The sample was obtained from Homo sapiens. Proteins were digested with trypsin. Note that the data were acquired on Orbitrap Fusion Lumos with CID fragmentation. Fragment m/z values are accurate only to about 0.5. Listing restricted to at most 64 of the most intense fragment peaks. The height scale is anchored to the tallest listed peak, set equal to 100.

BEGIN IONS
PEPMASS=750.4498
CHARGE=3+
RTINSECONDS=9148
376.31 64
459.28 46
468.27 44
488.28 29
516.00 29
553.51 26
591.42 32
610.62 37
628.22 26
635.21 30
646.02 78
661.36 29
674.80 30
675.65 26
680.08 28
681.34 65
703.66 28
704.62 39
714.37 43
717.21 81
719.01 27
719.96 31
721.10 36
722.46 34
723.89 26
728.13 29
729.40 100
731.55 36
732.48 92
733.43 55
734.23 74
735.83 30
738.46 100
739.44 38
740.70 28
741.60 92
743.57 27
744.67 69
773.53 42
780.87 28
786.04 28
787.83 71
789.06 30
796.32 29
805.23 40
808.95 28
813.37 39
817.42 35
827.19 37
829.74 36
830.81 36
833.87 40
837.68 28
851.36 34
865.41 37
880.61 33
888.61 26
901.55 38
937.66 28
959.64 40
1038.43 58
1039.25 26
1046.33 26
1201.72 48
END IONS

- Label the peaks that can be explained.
  591.42 → y(5)
704.62 → y(6) +L
817.42 → y(7) +L
888.61 → y(8) +A
959.64 → y(9) +A
516.00 → y(10)^2+ +A
1201.72 → y(13) +GGG
553.51 → b(9)^2+
610.62 → b(11)^2+ +GG
646.02 → b(12)^2+ +A
681.34 → b(13)^2+ +A
717.21 → b(14)^2+ +A
773.53 → b(15)^2+ +L
1038.43 → b(20)^2+
744.67 → prec-H2O^3+

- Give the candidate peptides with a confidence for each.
  - (+229.16)-LVIVGHSLGGGAAALLATMLR (confidence 0.99)

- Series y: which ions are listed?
  y5, y6, y7, y8, y9, y10 and y13.